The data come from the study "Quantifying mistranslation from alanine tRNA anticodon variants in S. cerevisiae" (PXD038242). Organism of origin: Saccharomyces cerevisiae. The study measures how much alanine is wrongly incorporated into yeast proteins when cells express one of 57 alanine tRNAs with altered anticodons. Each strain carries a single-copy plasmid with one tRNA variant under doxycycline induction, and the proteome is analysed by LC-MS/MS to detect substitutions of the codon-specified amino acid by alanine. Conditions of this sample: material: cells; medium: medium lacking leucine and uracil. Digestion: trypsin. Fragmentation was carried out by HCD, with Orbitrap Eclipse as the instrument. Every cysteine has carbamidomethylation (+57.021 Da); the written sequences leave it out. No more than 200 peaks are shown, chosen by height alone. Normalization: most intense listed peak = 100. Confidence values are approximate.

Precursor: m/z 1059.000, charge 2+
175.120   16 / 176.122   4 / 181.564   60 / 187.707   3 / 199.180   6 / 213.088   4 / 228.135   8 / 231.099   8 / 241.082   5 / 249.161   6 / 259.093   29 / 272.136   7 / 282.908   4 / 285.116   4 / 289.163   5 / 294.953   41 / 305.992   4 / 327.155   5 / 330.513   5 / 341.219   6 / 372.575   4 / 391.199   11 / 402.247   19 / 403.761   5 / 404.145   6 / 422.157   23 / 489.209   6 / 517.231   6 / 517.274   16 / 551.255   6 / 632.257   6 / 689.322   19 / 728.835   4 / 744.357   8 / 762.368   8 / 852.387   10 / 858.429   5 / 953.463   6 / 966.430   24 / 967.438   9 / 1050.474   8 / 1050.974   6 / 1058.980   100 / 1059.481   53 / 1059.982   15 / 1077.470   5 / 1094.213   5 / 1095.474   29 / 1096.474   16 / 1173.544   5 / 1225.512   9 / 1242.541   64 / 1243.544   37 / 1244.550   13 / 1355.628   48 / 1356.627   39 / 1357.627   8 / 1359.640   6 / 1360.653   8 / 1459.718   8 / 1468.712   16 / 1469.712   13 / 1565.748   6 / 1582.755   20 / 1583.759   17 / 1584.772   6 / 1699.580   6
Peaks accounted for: 175.12 y1 +R, 289.16 y2 +N, 402.25 y3 +I, 517.27 y4 +D, 689.32 y6 +GD, 852.39 y7 +Y, 966.43 y8 +N, 1095.47 y9 +E, 1242.54 y10 +F, 1355.63 y11 +L, 1468.71 y12 +L, 1582.76 y13 +N, 259.09 b2 +EE, 422.16 b3 +Y, 762.37 b6 +LNL, 272.14 y2-NH3, 1077.47 y9-H2O, 1225.51 y10-NH3, 241.08 b2-H2O, 404.15 b3-H2O, 517.23 b4-H2O, 632.26 b5-NH3, 744.36 b6-H2O, 858.43 b7-NH3, 231.10 a2, 228.14 int LN, 341.22 int LNL, 391.20 int YLN, 176.12 y1 isotope, 967.44 y8 isotope, 1096.47 y9 isotope, 1243.54 y10 isotope, 1244.55 y10 2nd isotope, 1356.63 y11 isotope, 1357.63 y11 2nd isotope, 1469.71 y12 isotope, 1583.76 y13 isotope, 1584.77 y13 2nd isotope
Proposed sequence: EEYLNLLFENYGDDINR (99%)
PTMs: none
Chemical formula: C94H137N23O33
Calculated mass: 2115.9749 Da
Bond coverage: 14 of 16
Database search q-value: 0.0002
Source protein: Ribosome assembly protein 3 (RSA3, Q05942)
Observed mass: 2115.985 Da